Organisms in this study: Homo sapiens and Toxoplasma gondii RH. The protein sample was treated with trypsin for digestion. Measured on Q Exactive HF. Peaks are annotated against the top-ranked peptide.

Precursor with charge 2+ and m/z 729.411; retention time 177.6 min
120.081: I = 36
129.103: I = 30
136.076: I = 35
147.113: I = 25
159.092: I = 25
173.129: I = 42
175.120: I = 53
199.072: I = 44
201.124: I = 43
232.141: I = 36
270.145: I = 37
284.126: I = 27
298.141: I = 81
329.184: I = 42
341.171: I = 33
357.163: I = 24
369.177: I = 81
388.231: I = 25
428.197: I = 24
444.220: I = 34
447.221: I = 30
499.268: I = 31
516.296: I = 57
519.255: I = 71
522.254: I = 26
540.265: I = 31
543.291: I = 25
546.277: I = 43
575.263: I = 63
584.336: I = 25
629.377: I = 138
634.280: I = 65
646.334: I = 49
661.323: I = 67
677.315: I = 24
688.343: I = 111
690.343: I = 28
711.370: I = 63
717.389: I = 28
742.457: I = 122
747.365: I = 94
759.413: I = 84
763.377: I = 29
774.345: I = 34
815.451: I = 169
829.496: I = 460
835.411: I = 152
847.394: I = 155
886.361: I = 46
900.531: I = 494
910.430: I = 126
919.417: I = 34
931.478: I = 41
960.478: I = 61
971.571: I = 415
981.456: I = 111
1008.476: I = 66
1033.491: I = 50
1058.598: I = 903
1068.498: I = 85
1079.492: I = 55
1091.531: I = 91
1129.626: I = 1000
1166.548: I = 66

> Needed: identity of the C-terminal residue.
The residue is arginine (R).

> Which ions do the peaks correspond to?
y1 (175.12), y4 (388.23), y5 (516.30), y6 (629.38), y7 (742.46), y8 (829.50), y9 (900.53), y10 (971.57), y11 (1058.60), y12 (1129.63), b2 (201.12), b3 (329.18), y5-17 (499.27), a2 (173.13)

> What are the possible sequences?
SLQASAASLLQAAAR
Assignment confidence: 0.99

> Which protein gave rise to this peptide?
Homeodomain-like domain protein (BN1205_022380, B6KK02, Toxoplasma gondii), residues 797 to 811.

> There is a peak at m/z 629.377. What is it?
You are looking at y6 at m/z 629.377, which corresponds to the last 6 residues (LQAAAR), charge 1+.

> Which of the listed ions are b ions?
b2 and b3.